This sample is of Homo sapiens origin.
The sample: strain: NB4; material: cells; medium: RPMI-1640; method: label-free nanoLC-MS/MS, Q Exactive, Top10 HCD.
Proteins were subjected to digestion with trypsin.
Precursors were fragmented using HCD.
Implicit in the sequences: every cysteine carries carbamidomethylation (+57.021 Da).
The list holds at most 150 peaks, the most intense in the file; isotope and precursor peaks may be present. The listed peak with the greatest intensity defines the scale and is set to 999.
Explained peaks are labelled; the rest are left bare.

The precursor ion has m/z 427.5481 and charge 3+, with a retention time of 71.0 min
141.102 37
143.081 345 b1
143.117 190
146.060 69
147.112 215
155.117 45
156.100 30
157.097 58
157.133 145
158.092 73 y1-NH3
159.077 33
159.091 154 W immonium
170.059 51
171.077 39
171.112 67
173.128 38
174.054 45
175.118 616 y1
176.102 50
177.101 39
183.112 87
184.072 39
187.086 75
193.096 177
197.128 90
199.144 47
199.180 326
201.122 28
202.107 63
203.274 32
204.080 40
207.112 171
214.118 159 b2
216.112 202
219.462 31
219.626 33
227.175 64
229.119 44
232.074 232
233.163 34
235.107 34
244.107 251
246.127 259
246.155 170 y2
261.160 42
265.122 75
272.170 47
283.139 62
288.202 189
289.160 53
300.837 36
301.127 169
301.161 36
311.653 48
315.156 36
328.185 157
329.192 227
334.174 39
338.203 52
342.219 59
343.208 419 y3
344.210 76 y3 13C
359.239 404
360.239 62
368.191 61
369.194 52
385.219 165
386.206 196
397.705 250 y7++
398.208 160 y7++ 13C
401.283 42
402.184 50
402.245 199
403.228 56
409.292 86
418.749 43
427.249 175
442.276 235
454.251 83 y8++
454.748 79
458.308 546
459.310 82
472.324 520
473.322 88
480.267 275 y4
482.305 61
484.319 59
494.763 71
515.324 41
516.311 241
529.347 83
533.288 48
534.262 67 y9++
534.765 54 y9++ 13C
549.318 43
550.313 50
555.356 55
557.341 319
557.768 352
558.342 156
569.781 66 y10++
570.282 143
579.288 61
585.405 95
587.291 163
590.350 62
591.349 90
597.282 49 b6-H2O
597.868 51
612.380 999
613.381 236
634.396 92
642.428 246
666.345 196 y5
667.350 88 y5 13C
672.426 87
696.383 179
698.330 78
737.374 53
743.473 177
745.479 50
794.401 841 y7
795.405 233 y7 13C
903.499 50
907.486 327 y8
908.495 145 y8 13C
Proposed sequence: [Carbamyl]-VACIGAWHPAR
Assignment confidence: almost certain
PTMs: carbamylation on the N-terminus | Calculated mass: 1279.6244 Da | Precursor error: -1.5 ppm | Bond coverage: 9 of 10 | Measured neutral mass: 1279.622 Da | Order not fixed by the main ion series: G5-A6